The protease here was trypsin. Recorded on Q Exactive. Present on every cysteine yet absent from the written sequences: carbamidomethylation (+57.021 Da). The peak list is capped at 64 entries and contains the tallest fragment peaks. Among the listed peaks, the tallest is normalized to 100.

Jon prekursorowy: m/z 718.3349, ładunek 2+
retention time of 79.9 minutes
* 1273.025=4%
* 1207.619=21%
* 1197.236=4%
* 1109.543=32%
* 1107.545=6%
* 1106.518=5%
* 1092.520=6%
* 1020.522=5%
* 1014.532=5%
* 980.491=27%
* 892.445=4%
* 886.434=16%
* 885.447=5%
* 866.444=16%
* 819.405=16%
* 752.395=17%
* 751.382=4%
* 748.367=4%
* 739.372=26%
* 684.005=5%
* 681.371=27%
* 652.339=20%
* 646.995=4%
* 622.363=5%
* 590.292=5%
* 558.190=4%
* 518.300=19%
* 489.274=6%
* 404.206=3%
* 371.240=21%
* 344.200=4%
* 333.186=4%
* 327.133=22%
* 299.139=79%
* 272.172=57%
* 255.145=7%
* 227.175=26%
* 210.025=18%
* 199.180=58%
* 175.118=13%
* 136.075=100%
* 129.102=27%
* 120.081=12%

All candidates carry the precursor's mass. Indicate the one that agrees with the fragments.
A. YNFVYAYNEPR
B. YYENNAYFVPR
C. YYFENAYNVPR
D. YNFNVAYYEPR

Result: B, YYENNAYFVPR. Tally of matched b and y ions: 2 for A, 10 for B, 5 for C and 2 for D.

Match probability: 99%
Ion assignments: immonium F 120.081 | immonium Y 136.075 | y1 175.118 | y2-NH3 255.145 | y2 272.172 | a2 299.139 | b2 327.133 | y3 371.240 | y4 518.300 | y5 681.371 | y6 752.395 | y7 866.444 | y8 980.491 | y9-NH3 1092.520 | y9 1109.543